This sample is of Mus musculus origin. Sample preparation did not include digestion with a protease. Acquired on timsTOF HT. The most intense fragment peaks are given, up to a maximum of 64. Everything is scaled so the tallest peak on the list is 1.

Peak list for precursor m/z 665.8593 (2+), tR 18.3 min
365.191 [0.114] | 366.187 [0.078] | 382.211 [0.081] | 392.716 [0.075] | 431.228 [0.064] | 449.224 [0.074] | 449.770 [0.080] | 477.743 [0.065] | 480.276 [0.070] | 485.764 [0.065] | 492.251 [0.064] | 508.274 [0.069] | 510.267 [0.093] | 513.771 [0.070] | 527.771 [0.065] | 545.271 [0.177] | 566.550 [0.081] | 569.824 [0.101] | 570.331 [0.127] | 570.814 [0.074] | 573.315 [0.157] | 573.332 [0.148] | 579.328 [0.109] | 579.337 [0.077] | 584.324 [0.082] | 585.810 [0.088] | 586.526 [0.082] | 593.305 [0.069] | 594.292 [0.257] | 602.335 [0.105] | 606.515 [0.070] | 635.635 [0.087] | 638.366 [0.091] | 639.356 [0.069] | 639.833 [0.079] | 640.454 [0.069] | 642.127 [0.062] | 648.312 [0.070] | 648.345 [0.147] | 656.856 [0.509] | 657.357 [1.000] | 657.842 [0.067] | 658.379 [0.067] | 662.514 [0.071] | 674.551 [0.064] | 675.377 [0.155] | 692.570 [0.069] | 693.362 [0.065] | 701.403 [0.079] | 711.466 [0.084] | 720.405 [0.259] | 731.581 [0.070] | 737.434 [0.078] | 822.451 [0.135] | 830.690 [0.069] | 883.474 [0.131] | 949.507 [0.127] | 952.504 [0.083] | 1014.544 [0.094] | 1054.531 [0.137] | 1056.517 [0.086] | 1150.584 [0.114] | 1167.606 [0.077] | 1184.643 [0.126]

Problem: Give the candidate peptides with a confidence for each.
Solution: QGPVQKVYNGLQ
How sure: almost certain, 99%

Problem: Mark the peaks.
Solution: {"382.211": "b(4)", "431.228": "y(4)", "510.267": "b(5)", "527.771": "b(10)-NH3 2+", "594.292": "y(5)", "638.366": "b(6)", "656.856": "precursor-H2O 2+", "693.362": "y(6)", "720.405": "b(7)-NH3", "737.434": "b(7)", "883.474": "b(8)-NH3", "949.507": "y(8)", "1014.544": "b(9)", "1054.531": "b(10)-NH3", "1184.643": "b(11)"}

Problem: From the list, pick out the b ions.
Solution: b4, b5, b6, b7, b9 and b11.

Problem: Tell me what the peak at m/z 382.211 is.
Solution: The m/z 382.211 peak is b(4), meaning the first 4 residues (QGPV), charge 1+.

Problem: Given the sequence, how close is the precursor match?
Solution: The theoretical m/z is 665.8593, which gives an error of 0.0 ppm.

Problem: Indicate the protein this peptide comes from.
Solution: DnaJ homolog subfamily B member 11 (Dnajb11, Q99KV1), residues 345 to 356.